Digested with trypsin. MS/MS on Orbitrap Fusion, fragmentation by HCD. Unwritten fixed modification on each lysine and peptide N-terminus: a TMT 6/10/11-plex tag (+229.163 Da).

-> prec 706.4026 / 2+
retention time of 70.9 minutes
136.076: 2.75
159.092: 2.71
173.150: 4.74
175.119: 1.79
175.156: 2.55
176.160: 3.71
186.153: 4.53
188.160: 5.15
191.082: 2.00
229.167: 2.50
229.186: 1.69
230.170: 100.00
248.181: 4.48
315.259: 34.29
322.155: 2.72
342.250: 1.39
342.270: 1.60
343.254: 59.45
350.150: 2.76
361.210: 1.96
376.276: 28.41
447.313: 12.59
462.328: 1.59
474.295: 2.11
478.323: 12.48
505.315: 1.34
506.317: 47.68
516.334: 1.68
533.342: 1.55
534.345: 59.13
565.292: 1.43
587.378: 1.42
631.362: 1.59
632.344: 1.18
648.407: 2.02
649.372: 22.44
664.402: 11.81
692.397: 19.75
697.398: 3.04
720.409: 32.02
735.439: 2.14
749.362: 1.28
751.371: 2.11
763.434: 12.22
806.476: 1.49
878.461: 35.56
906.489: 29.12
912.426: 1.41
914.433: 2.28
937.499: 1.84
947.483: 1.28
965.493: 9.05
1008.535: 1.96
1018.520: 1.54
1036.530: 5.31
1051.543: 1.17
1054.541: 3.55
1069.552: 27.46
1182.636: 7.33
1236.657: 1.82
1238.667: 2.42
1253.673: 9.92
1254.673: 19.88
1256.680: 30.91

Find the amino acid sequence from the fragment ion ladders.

Precursor m/z = 706.4026, charge = 2+, neutral mass = 1410.791 Da.

In the y series, reading runs from the C-terminus and begins at water plus a proton (19.018):
y1 376.276: +357.258 = K(+229.16)
y2 447.313: +71.037 = A
y3 534.345: +87.032 = S
y4 649.372: +115.027 = D
y5 720.409: +71.037 = A
y6 906.489: +186.080 = W
y7 1069.552: +163.063 = Y
From: last y ion; to: whole peptide (MH+); difference: 342.25 = L/I with the terminal +229.16

For the b series, read from the N-terminus and start from a proton (1.007):
b1 343.254: +342.247 = L/I with the terminal +229.16
b2 506.317: +163.063 = Y
b3 692.397: +186.080 = W
b4 763.434: +71.037 = A
b5 878.461: +115.027 = D
b6 965.493: +87.032 = S
b7 1036.530: +71.037 = A
Gap between the last b ion and the whole peptide (MH+, less water): 357.26 = K(+229.16)

Result: LYWADSAK, 1410.791 Da (calculated). The mass differences alone cannot distinguish L from I.

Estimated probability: 0.99
Explained peaks: 136.076 (imm(Y)); 159.092 (imm(W)); 230.170 (intact tag); 315.259 (a1); 322.155 (int(YW-CO)); 343.254 (b1); 350.150 (int(YW)); 376.276 (y1); 447.313 (y2); 478.323 (a2); 506.317 (b2); 516.334 (y3-H2O); 534.345 (y3); 631.362 (y4-H2O); 632.344 (y4-NH3); 649.372 (y4); 664.402 (a3); 692.397 (b3); 697.398 (prec-H2O++); 720.409 (y5); 735.439 (a4); 763.434 (b4); 878.461 (b5); 906.489 (y6); 937.499 (a6); 947.483 (b6-H2O); 965.493 (b6); 1008.535 (a7); 1018.520 (b7-H2O); 1036.530 (b7); 1051.543 (y7-H2O); 1069.552 (y7)